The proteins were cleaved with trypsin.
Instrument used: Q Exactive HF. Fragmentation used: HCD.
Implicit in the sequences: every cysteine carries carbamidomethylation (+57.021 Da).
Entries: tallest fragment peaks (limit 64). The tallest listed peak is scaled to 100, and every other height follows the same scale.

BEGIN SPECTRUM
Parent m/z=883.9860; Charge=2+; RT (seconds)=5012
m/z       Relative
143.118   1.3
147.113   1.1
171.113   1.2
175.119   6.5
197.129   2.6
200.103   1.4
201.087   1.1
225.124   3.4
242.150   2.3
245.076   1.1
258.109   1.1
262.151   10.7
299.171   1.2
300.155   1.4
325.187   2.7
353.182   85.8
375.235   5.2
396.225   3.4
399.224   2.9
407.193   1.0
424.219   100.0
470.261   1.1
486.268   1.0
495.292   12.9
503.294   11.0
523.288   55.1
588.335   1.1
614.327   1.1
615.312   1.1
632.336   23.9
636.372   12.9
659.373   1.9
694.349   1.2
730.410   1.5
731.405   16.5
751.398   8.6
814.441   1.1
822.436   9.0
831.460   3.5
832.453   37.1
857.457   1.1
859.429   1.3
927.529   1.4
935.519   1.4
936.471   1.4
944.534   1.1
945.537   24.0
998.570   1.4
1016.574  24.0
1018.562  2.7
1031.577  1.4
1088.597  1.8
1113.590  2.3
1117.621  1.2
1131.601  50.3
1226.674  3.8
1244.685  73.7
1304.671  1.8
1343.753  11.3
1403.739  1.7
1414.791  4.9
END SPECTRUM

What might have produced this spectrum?
(-17.03)-QLQAVLDALTVEQLSR - 99%

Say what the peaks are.
175.12: y1 | 262.15: y2 | 375.24: y3 | 503.29: y4 | 632.34: y5 | 731.41: y6 | 832.45: y7 | 945.54: y8 | 1016.57: y9 | 1131.60: y10 | 1244.69: y11 | 1343.75: y12 | 1414.79: y13 | 225.12: b2 | 353.18: b3 | 424.22: b4 | 523.29: b5 | 636.37: b6 | 751.40: b7 | 822.44: b8 | 935.52: b9 | 486.27: y4-NH3 | 614.33: y5-H2O | 615.31: y5-NH3 | 814.44: y7-H2O | 927.53: y8-H2O | 998.57: y9-H2O | 1113.59: y10-H2O | 1226.67: y11-H2O | 407.19: b4-NH3 | 1018.56: b10-H2O | 1117.62: b11-H2O | 197.13: a2 | 325.19: a3 | 396.23: a4 | 495.29: a5 | 143.12: AV-CO internal | 171.11: AV internal | 200.10: QA internal | 242.15: LQ internal | 258.11: EQ internal | 299.17: QAV internal | 300.16: LDA internal | 399.22: AVLD internal | 470.26: VEQL internal

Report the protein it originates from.
Triosephosphate isomerase (tpiA, Q0KCT2), residues 143 to 158.

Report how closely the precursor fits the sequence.
By calculation the m/z is 883.9860, which means an error of 0.0 ppm.

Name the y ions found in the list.
y1, y2, y3, y4, y5, y6, y7, y8, y9, y10, y11, y12 and y13.

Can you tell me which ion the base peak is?
m/z 424.219 is assigned as b4, that is, the first 4 residues (QLQA), charge 1+.